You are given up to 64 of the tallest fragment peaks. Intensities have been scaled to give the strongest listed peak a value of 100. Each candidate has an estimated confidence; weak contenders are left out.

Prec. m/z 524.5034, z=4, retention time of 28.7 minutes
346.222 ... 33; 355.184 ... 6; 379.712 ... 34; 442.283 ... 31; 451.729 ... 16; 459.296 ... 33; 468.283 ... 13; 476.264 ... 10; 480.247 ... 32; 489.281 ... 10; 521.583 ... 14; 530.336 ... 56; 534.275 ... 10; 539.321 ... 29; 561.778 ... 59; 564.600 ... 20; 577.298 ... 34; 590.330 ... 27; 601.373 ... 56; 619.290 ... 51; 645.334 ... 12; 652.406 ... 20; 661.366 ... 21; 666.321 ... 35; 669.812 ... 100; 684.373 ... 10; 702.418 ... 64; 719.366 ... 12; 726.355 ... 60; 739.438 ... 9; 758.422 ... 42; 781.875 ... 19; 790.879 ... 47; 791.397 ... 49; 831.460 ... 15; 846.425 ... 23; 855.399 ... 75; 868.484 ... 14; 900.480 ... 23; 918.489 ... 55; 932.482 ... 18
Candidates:
1. SGQIEELTDYHRPYGSSR, probability 90%
Precursor mass error: +3.7 ppm
Matched intensity: 37%
Order taken from the database: S1-I4, H11-R12, P13-R18
Peaks accounted for: 480.247 y8²⁺, 561.778 y9²⁺, 619.290 y10²⁺, 666.321 y6, 669.812 y11²⁺, 726.355 y12²⁺, 781.875 y13-H2O²⁺, 790.879 y13²⁺, 855.399 y14²⁺

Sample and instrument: organism=Arabidopsis thaliana. The protease used was trypsin. MS used: Q Exactive.